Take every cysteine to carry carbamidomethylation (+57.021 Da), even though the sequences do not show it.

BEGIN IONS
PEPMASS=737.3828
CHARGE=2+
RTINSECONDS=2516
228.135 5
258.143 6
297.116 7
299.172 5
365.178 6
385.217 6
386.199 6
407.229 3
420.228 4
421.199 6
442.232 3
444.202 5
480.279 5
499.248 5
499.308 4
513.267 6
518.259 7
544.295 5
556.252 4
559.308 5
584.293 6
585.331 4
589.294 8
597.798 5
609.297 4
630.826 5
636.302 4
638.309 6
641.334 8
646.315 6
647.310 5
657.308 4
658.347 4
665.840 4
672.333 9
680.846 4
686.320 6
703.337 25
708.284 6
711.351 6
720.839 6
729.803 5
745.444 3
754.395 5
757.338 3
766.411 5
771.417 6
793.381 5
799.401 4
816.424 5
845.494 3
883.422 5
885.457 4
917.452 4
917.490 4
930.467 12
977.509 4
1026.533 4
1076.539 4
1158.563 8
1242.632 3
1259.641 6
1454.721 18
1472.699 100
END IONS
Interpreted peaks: {"y4+": 518.259, "y5+": 589.294, "y6+": 703.337, "y7+": 816.424, "y8+": 930.467, "y10+": 1158.563, "y11+": 1259.641, "y12++": 680.846, "b5+": 544.295, "b6+": 658.347, "b7+": 771.417, "b8+": 885.457, "y2-NH3+": 258.143, "y3-H2O+": 385.217, "y3-NH3+": 386.199, "y6-NH3+": 686.320, "y7-NH3+": 799.401, "y9-NH3+": 1026.533, "y9-H2O++": 513.267, "y12-NH3++": 672.333, "b7-NH3+": 754.395, "int(LNA)": 299.172}
Call: LTTDLNLNADQQK
Match confidence: confident, 99%
Elemental formula: C61H104N18O24
Calculated mass: 1472.7471 Da
Matched intensity: 33%
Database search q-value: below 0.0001
Precursor neutral mass: 1472.751 Da
Order taken from the database: D4-L5, D10-K13

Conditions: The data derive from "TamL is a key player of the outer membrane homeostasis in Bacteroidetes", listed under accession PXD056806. Source organism: Flavobacterium johnsoniae. Outer membrane or OMV proteins digested by FASP with trypsin; nanoLC (C18 Aurora 25 cm, 60 min gradient) on timsTOF Pro with DDA-PASEF. Sample conditions: medium: CYE medium. The digestion used trypsin. Source instrument: timsTOF Pro.